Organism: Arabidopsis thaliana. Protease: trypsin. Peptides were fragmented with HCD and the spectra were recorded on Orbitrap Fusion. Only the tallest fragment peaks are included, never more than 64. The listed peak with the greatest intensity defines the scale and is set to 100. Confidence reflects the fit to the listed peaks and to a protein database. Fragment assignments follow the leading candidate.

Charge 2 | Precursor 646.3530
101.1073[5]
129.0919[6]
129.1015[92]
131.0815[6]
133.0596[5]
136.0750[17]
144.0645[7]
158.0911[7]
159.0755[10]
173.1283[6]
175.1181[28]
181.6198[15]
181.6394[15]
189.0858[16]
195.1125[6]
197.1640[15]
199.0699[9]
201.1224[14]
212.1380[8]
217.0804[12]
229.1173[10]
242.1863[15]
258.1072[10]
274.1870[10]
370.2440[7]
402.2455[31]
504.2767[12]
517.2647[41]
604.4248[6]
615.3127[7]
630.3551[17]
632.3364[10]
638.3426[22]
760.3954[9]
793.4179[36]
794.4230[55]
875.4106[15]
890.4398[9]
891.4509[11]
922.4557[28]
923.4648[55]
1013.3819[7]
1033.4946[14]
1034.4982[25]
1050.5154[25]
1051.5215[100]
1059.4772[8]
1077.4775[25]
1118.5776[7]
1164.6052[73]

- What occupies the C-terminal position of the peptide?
  Arginine, i.e. R.

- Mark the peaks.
  a1 = 101.1073 | imm Y = 136.0750 | y1-NH3 = 158.0911 | y1 = 175.1181 | b2 = 242.1863 | y2 = 274.1870 | b3 = 370.2440 | y3 = 402.2455 | y4 = 517.2647 | y5 = 630.3551 | y6 = 793.4179 | y7 = 922.4557 | y8-NH3 = 1033.4946 | y8 = 1050.5154

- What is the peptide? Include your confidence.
  1. KLQEYLDQVR, 99%

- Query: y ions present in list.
  y1, y2, y3, y4, y5, y6, y7 and y8.

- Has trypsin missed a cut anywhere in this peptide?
  Missed after K1; count 1.

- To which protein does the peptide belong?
  Pyrophosphate--fructose 6-phosphate 1-phosphotransferase subunit alpha 1 (PFP-ALPHA1, Q9SYP2), residues 570 to 579 (other genes whose proteins hold it: 2).